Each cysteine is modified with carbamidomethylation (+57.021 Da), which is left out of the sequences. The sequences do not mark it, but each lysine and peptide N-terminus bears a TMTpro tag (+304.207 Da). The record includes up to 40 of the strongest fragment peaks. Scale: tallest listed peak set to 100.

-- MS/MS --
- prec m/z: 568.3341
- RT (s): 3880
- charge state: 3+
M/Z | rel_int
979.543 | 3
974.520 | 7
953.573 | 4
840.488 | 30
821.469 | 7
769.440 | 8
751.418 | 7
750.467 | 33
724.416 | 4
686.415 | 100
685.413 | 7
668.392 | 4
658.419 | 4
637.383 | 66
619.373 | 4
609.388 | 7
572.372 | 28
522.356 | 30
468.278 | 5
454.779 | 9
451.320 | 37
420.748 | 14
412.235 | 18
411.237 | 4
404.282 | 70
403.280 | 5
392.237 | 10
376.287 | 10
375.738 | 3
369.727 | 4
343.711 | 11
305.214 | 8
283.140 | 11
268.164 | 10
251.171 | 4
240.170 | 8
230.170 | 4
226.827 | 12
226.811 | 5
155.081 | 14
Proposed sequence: YTVTLPDGTK (90%)
Precursor mass error: +0.4 ppm | Intensity explained: 13% | Order taken from the database: T2-V3, G8-T9
Interpreted peaks: [(451.32, "y1"), (609.39, "y3"), (724.42, "y4"), (821.47, "y5"), (411.24, "y5++"), (468.28, "b1"), (668.39, "b3"), (769.44, "b4"), (305.21, "whole tag")]

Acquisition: The proteins had been digested by trypsin. The peptides were measured on Orbitrap Fusion Lumos.